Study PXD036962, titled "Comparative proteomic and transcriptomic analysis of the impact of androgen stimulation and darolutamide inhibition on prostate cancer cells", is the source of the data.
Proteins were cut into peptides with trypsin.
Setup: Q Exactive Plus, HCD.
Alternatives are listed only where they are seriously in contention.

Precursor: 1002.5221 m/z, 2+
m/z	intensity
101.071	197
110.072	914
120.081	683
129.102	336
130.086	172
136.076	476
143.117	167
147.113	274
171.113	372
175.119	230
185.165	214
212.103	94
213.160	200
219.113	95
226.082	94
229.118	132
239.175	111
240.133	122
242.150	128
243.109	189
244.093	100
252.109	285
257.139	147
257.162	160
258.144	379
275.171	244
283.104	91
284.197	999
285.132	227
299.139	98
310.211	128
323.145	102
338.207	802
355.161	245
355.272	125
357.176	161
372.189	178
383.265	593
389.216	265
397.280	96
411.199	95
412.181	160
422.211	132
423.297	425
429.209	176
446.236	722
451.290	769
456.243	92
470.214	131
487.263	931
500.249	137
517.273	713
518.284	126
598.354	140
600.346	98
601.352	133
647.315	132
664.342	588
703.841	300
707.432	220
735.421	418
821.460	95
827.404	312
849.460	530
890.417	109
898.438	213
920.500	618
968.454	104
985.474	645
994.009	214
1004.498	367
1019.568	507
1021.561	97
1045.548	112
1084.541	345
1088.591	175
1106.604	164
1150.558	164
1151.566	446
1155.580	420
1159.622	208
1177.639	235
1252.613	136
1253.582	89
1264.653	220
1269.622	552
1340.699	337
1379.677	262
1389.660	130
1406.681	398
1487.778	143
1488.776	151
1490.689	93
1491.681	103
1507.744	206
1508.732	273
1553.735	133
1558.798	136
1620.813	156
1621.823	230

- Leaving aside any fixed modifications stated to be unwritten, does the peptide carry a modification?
  Yes, namely cyclisation to pyroglutamate on the N-terminus.

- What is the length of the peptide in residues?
  Peptide length = 18 residues.

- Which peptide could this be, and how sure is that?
  (pyro)-QLLLFHNAVSAYFAGNQK
Match confidence: near certain

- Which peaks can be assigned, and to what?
  imm H 110.072
b3 338.207
b4 451.290
y4 446.236
y5 517.273
imm F 120.081
y9 985.474
b8 920.500
y6 664.342
y12 1269.622
b7 849.460
b9 1019.568
imm Y 136.076
a4 423.297
y11 1155.580
b6 735.421
y13 1406.681
y2-NH3 258.144
int. AV 171.113
y10 1084.541
b12 1340.699
y1-H2O 129.102
y7 827.404
y13++ 703.841
int. HN 252.109
y1 147.113
y3 389.216
y2 275.171
b11 1177.639
int. FH 285.132
precursor-NH3++ 994.009
y8 898.438
b11-H2O 1159.622
imm Q 101.071
int. NQ 243.109
y3-NH3 372.189
y4-NH3 429.209
b10-H2O 1088.591
y1-NH3 130.086
int. AV-CO 143.117
b10 1106.604
y2-H2O 257.162
b13 isotope 1488.776
int. FH-CO 257.139
b13 1487.778
b5 598.354
y5-NH3 500.249
b14 1558.798
y6-NH3 647.315
int. FHNA 470.214
y13-NH3 1389.660
a3 310.211
y9-NH3 968.454
int. HNA 323.145
int. FA 219.113

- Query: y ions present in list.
  y1, y2, y3, y4, y5, y6, y7, y8, y9, y10, y11, y12 and y13.

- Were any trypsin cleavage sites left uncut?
  Zero.

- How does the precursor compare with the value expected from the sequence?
  The expected m/z is 1002.5205, making the error +1.6 ppm.

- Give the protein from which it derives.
  Arfaptin-2 (ARFIP2, P53365), residues 297 to 314.